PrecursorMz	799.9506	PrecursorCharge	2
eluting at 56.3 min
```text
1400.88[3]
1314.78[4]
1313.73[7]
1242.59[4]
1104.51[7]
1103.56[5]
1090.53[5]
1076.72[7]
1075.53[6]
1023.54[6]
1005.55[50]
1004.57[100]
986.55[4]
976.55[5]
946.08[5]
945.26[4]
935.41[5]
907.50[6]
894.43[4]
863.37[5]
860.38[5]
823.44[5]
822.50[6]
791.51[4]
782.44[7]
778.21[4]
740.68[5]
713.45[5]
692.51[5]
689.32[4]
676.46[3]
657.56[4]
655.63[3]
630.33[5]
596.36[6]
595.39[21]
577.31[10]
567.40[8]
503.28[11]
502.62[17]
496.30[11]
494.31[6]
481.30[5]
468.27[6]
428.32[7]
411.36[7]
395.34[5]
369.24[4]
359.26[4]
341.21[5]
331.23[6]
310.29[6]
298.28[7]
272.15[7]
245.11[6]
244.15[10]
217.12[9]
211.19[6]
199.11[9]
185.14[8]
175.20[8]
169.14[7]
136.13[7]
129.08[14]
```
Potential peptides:
* TPSPLVPPGSSPLPPR (99%)
Mods: none | Molecular formula: C73H119N19O21 | Calculated mass: 1597.8828 Da | Share of listed intensity explained: 54% | Backbone bonds with an ion: 8 of 15 | Source protein: Activated CDC42 kinase 1 (TNK2, Q07912) | Order taken from the database: T1-P2, P4-L5, P8-L13
What each peak is:
175.20: y1
199.11: b2
272.15: y2
369.24: y3
468.27: a5
496.30: b5
502.62: y10²⁺
567.40: a6
577.31: b6-H2O
595.39: b6
596.36: b6+i
657.56: y13²⁺
692.51: b7
907.50: y9
986.55: y10-H2O
1004.57: y10
1005.55: y10+i
1103.56: y11
1313.73: y13
1314.78: y13+i
1400.88: y14

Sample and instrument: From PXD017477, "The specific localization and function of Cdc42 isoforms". Biological source: Homo sapiens. The study asks whether the two splice isoforms of CDC42, the ubiquitous (CDC42u) and the brain isoform (CDC42b), bind different partners. GFP-tagged constitutively active forms of each isoform, and a GFP-only control, were expressed in HEK cells and pulled down with GFP-Trap beads. Co-precipitated proteins were identified by LC-MS/MS with 4 replicates per condition. Conditions of this sample: strain: HEK; material: cell lysate; extract: GFP-Trap immunoprecipitation, on-bead trypsin/LysC digest; time: 2 days after transfection. Protease used: trypsin. Instrument = Orbitrap Fusion; fragmentation = HCD. Fragment masses are of low resolution, good to about 0.5 m/z.